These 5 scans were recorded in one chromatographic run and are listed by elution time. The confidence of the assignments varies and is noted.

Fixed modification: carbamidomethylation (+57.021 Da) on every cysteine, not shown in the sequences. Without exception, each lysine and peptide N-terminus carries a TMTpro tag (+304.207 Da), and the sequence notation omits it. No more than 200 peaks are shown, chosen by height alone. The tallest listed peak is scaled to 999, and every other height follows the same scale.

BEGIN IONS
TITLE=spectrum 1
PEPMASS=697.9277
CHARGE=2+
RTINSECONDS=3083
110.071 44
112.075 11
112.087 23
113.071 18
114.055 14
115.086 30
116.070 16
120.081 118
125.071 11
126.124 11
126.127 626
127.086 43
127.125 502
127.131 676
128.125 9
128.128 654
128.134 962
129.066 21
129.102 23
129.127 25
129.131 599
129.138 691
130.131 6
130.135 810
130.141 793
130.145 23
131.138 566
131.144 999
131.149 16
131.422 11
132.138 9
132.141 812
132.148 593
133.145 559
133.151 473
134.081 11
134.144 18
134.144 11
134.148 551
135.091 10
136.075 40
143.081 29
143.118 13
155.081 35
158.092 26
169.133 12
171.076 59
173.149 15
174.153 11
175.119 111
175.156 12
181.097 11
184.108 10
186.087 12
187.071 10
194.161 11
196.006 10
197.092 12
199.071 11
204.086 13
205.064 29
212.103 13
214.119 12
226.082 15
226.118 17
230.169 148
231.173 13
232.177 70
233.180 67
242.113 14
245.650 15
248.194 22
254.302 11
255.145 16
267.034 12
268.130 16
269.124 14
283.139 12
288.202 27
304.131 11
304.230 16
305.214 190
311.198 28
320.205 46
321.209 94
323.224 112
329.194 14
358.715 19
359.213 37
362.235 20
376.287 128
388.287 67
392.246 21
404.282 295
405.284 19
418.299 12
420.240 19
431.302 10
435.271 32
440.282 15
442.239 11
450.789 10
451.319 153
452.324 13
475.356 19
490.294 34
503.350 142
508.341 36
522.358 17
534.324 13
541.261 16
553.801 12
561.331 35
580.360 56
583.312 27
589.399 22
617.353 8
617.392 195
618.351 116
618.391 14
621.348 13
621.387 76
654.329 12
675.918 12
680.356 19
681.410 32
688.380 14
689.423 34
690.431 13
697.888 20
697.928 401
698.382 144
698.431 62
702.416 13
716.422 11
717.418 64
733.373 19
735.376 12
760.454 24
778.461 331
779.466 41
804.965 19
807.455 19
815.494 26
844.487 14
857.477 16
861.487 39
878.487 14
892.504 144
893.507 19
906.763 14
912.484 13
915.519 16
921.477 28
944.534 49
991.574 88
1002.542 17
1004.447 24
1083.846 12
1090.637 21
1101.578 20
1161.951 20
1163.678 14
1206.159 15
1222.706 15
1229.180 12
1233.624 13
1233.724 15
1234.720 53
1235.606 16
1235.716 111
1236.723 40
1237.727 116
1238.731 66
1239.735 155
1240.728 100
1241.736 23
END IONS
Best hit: VVNPTQ(+0.98)K - 0.99
Bonds covered: 6 of 6
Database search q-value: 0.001
Peak annotations:
451.319: y1
580.360: y2
681.410: y3
778.461: y4
892.504: y5
991.574: y6
404.282: b1
503.350: b2
617.392: b3
815.494: b5
944.534: b6
760.454: y4-18
376.287: a1
475.356: a2
589.399: a3
697.928: precursor^2
305.214: tag ion
126.124: reporter
126.127: reporter
127.125: reporter
127.131: reporter
128.125: reporter
128.128: reporter
128.134: reporter
129.127: reporter
129.131: reporter
129.138: reporter
130.131: reporter
130.135: reporter
130.141: reporter
130.145: reporter
131.138: reporter
131.144: reporter
131.149: reporter
132.138: reporter
132.141: reporter
132.148: reporter
133.145: reporter
133.151: reporter
134.144: reporter
134.144: reporter
134.148: reporter
405.284: b1 13C
452.324: y1 13C
618.391: b3 13C
698.431: precursor^2 13C
779.466: y4 13C
893.507: y5 13C

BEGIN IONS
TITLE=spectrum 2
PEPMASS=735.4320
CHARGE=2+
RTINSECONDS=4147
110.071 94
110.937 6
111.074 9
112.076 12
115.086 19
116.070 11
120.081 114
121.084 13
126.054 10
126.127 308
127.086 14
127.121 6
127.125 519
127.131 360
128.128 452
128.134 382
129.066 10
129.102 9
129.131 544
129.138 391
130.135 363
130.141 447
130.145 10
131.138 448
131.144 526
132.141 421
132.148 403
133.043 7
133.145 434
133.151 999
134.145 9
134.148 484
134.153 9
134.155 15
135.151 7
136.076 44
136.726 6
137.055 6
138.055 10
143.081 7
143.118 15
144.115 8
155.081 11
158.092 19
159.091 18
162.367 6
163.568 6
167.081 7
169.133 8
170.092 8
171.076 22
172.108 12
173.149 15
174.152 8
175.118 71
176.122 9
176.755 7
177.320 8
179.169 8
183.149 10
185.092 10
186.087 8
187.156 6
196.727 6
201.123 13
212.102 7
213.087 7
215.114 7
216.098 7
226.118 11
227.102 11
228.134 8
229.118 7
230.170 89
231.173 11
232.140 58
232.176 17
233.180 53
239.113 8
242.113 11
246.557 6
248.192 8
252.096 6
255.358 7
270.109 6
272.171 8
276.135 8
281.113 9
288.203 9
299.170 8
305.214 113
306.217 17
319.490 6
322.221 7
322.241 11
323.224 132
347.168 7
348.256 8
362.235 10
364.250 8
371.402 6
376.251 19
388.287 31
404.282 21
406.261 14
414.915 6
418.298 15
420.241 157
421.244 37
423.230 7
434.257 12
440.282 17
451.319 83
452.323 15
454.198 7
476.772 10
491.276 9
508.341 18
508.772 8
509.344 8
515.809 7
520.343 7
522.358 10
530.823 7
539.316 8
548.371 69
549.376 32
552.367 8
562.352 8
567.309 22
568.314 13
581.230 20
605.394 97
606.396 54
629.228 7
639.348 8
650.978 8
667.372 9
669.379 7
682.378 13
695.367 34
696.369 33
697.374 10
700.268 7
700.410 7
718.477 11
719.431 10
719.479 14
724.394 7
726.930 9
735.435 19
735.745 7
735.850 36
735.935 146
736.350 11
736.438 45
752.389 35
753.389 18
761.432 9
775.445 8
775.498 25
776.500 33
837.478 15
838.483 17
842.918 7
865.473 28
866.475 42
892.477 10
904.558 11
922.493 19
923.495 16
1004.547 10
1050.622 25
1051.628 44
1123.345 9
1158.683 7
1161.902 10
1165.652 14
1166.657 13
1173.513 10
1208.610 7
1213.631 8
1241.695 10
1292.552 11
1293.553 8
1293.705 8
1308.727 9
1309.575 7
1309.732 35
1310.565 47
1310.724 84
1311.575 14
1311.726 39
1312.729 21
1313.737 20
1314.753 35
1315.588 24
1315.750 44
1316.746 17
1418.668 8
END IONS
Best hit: N(+0.98)FQGIGPK - 0.99
Bonds covered: 7 of 7
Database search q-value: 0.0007
Protein: Macrophage metalloelastase (MMP12, P39900)
Peak annotations:
451.319: y1
548.371: y2
605.394: y3
718.477: y4
775.498: y5
1050.622: y7
420.241: b1
567.309: b2
695.367: b3
752.389: b4
865.473: b5
922.493: b6
539.316: a2
667.372: a3
724.394: a4
837.478: a5
735.435: precursor^2
228.134: int GIG
299.170: int QGI
120.081: immonium F
305.214: tag ion
126.127: reporter
127.121: reporter
127.125: reporter
127.131: reporter
128.128: reporter
128.134: reporter
129.131: reporter
129.138: reporter
130.135: reporter
130.141: reporter
130.145: reporter
131.138: reporter
131.144: reporter
132.141: reporter
132.148: reporter
133.145: reporter
133.151: reporter
134.145: reporter
134.148: reporter
134.153: reporter
134.155: reporter
135.151: reporter
121.084: immonium F 13C
306.217: tag ion 13C
421.244: b1 13C
452.323: y1 13C
549.376: y2 13C
568.314: b2 13C
606.396: y3 13C
753.389: b4 13C
923.495: b6 13C

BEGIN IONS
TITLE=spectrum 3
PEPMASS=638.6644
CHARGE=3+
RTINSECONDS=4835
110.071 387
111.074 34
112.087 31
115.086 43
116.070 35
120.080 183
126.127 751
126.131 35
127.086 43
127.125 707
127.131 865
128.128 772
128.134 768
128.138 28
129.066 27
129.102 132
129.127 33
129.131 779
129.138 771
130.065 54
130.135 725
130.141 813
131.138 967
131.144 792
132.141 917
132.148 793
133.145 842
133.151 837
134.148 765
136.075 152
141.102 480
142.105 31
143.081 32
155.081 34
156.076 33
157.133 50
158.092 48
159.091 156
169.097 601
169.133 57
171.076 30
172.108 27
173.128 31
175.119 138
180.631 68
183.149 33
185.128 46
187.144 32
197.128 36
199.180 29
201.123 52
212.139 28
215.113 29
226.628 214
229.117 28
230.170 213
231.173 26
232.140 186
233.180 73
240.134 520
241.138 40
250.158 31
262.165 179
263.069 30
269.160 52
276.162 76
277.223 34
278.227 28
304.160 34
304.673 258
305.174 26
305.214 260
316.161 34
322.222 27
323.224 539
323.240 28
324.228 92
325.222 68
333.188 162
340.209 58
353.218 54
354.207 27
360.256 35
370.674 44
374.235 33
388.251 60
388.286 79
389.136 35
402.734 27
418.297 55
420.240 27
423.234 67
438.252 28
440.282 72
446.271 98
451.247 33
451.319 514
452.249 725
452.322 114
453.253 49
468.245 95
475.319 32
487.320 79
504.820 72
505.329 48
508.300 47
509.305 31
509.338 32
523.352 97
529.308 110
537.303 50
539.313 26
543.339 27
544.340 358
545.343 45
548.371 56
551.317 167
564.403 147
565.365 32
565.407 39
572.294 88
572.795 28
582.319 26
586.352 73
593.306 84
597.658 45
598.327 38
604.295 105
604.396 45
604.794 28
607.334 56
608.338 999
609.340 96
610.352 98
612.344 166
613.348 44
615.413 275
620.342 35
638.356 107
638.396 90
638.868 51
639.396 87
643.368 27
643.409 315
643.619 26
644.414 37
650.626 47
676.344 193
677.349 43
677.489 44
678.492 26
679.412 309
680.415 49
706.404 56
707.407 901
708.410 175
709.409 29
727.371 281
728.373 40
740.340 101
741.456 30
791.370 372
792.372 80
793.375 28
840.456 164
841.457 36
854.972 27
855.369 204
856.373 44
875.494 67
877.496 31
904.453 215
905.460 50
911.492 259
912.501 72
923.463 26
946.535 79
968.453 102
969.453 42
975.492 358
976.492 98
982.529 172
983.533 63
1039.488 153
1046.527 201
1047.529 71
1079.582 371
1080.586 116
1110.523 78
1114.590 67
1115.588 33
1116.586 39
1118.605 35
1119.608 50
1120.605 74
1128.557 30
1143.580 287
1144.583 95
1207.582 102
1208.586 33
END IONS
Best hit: M(+15.99)VGVPAALDMM(+31.99)LTGR - 0.45 / M(+15.99)VGVPAALDM(+31.99)MLTGR - 0.45
Positional isomers that this scan does not fully resolve.
Protein: Trifunctional enzyme subunit alpha, mitochondrial (HADHA, P40939)
Peak annotations under the best match:
175.119: y1
232.140: y2
333.188: y3
446.271: y4
740.340: y6
370.674: y6^2
855.369: y7
968.453: y8
1039.488: y9
1110.523: y10
1207.582: y11
604.295: y11^2
452.249: b1
551.317: b2
608.338: b3
707.407: b4
875.494: b6
946.535: b7
158.092: y1-17
215.113: y2-17
316.161: y3-17
487.320: b2-64
544.340: b3-64
643.409: b4-64
679.412: a4
240.134: int PAA
353.218: int VGVP
468.245: int PAALD
112.087: immonium R-17
305.214: tag ion
126.127: reporter
126.131: reporter
127.125: reporter
127.131: reporter
128.128: reporter
128.134: reporter
128.138: reporter
129.127: reporter
129.131: reporter
129.138: reporter
130.135: reporter
130.141: reporter
131.138: reporter
131.144: reporter
132.141: reporter
132.148: reporter
133.145: reporter
133.151: reporter
134.148: reporter
241.138: int PAA 13C
453.253: b1 13C
545.343: b3-64 13C
604.794: y11^2 13C
609.340: b3 13C
644.414: b4-64 13C
680.415: a4 13C
708.410: b4 13C
709.409: b4 13C2
856.373: y7 13C
969.453: y8 13C
1208.586: y11 13C

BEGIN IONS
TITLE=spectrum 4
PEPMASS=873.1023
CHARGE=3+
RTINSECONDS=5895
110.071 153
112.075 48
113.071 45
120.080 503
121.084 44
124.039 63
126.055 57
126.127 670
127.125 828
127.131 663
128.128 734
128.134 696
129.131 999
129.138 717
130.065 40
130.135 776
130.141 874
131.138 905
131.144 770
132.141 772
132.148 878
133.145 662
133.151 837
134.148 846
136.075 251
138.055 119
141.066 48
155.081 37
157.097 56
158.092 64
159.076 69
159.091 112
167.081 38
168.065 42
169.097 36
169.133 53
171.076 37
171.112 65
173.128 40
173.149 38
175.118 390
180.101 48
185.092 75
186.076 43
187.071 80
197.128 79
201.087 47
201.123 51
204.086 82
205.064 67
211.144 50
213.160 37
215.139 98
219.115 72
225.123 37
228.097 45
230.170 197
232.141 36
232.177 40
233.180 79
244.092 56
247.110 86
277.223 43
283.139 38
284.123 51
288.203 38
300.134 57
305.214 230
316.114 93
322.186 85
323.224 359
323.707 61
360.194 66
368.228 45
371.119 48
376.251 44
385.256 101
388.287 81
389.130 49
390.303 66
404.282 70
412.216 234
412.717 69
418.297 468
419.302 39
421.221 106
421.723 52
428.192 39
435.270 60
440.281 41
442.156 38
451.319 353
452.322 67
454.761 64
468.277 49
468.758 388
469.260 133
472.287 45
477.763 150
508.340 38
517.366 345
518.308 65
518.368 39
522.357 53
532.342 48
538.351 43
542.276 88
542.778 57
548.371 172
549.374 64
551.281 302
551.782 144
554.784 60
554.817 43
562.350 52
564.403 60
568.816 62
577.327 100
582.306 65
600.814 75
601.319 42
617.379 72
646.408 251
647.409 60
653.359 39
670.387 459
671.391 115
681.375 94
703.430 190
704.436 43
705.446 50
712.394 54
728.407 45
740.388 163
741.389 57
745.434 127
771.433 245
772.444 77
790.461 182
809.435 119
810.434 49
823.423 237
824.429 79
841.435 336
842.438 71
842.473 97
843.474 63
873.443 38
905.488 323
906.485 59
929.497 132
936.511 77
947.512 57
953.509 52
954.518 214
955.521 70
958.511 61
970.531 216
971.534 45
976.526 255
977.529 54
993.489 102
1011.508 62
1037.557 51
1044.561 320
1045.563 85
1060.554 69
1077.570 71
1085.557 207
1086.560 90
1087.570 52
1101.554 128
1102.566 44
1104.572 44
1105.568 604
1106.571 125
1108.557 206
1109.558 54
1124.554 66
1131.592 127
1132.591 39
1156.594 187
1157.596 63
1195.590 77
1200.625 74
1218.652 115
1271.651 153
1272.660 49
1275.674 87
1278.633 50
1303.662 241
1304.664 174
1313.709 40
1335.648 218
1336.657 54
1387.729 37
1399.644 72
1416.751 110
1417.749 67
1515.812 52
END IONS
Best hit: IVEGSDAEIGMSPW(+31.99)QVM(+15.99)LFR - 0.40 / IVEGSDAEIGM(+15.99)SPWQVM(+31.99)LFR - 0.35 / IVEGSDAEIGM(+15.99)SPW(+31.99)QVMLFR - 0.15
Positional isomers that this scan does not fully resolve.
Protein: Prothrombin (F2, P00734)
Peak annotations under the best match:
175.118: y1
322.186: y2
435.270: y3
582.306: y4
681.375: y5
809.435: y6
1124.554: y8
1399.644: y11
418.297: b1
517.366: b2
646.408: b3
703.430: b4
790.461: b5
905.488: b6
976.526: b7
1105.568: b8
1218.652: b9
1275.674: b10
158.092: y1-17
518.308: y4-64
617.379: y5-64
745.434: y6-64
1060.554: y8-64
1278.633: y10-64
1335.648: y11-64
958.511: b7-18
390.303: a1
1077.570: a8
316.114: int DAE
360.194: int VM(+15.99)L
389.130: int EGSD
120.080: immonium F
159.091: immonium W
305.214: tag ion
126.127: reporter
127.125: reporter
127.131: reporter
128.128: reporter
128.134: reporter
129.131: reporter
129.138: reporter
130.135: reporter
130.141: reporter
131.138: reporter
131.144: reporter
132.141: reporter
132.148: reporter
133.145: reporter
133.151: reporter
134.148: reporter
121.084: immonium F 13C
419.302: b1 13C
518.368: b2 13C
647.409: b3 13C
704.436: b4 13C
810.434: y6 13C
906.485: b6 13C
977.529: b7 13C
1106.571: b8 13C
1336.657: y11-64 13C

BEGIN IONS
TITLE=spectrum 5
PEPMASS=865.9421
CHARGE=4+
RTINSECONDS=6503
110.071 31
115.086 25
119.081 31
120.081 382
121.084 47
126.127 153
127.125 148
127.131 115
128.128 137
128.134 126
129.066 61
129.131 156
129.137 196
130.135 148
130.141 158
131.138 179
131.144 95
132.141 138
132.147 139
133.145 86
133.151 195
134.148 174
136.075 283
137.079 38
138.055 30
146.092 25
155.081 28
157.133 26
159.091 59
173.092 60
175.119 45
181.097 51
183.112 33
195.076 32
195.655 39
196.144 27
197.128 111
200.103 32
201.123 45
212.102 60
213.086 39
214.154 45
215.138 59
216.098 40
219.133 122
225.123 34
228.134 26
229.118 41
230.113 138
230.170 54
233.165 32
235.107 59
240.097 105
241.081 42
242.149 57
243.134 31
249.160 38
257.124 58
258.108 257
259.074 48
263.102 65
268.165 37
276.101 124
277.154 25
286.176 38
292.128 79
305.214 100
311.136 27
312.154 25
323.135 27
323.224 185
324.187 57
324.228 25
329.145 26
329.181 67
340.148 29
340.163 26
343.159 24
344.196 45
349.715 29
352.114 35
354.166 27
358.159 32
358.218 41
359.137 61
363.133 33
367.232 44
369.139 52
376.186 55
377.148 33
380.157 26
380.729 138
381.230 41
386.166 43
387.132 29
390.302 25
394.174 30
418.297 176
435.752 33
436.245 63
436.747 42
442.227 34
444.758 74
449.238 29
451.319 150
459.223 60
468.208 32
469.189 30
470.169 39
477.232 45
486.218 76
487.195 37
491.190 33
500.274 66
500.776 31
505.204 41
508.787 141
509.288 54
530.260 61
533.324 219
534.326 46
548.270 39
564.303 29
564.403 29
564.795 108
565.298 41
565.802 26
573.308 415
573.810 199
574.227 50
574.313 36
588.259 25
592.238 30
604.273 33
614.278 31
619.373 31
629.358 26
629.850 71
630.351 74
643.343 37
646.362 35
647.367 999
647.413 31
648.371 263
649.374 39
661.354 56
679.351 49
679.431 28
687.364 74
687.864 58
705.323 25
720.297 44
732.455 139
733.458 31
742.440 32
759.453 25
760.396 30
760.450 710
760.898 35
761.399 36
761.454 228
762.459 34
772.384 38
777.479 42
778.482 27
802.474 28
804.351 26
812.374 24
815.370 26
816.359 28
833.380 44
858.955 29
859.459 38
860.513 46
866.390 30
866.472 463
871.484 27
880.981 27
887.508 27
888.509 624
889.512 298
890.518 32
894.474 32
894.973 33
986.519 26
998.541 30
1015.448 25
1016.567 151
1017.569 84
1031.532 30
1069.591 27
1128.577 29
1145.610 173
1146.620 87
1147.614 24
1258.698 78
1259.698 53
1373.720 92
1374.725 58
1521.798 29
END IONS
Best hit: LDNLQQEIDFLTALYQAELSQM(+15.99)QTQIS - 0.90
Bonds covered: 10 of 26
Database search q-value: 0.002
Protein: Keratin, type II cytoskeletal 1 (KRT1, P04264)
Peak annotations:
219.133: y2
418.297: b1
533.324: b2
647.367: b3
760.450: b4
888.509: b5
1016.567: b6
1145.610: b7
1258.698: b8
1373.720: b9
201.123: y2-18
329.181: y3-18
705.323: y6-18
833.380: y7-18
629.358: b3-18
742.440: b4-18
871.484: b5-17
1128.577: b7-17
390.302: a1
619.373: a3
732.455: a4
860.513: a5
155.081: int TA-18
173.092: int TA
197.128: int LT-18
200.103: int QA
212.102: int QT-18
214.154: int LQ-28
215.138: int LT
216.098: int SQ
225.123: int EI-18
228.134: int NL
229.118: int ID
230.113: int QT
235.107: int DF-28
240.097: int QE-18
242.149: int LQ
243.134: int EI
249.160: int LY-28
257.124: int QQ
258.108: int QE
263.102: int DF
268.165: int LTA-18
276.101: int QM(+15.99)
277.154: int LY
286.176: int LTA
292.128: int YQ
311.136: int QAE-18
329.145: int QAE
340.148: int EID-18
343.159: int DNL
358.159: int EID
359.137: int M(+15.99)QT-18
363.133: int SQM(+15.99)
376.186: int IDF
377.148: int M(+15.99)QT
386.166: int QQE
442.227: int QAEL
449.238: int TALY
477.232: int DFLT
486.218: int QEID
491.190: int SQM(+15.99)Q
505.204: int QM(+15.99)QT
120.081: immonium F
136.075: immonium Y
305.214: tag ion
126.127: reporter
127.125: reporter
127.131: reporter
128.128: reporter
128.134: reporter
129.131: reporter
129.137: reporter
130.135: reporter
130.141: reporter
131.138: reporter
131.144: reporter
132.141: reporter
132.147: reporter
133.145: reporter
133.151: reporter
134.148: reporter
121.084: immonium F 13C
137.079: immonium Y 13C
534.326: b2 13C
648.371: b3 13C
649.374: b3 13C2
733.458: a4 13C
761.454: b4 13C
762.459: b4 13C2
889.512: b5 13C
890.518: b5 13C2
1017.569: b6 13C
1146.620: b7 13C
1147.614: b7 13C2
1259.698: b8 13C
1374.725: b9 13C

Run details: Sample source (organism): Homo sapiens. enzyme=trypsin. Measured on Orbitrap Exploris 480 (HCD).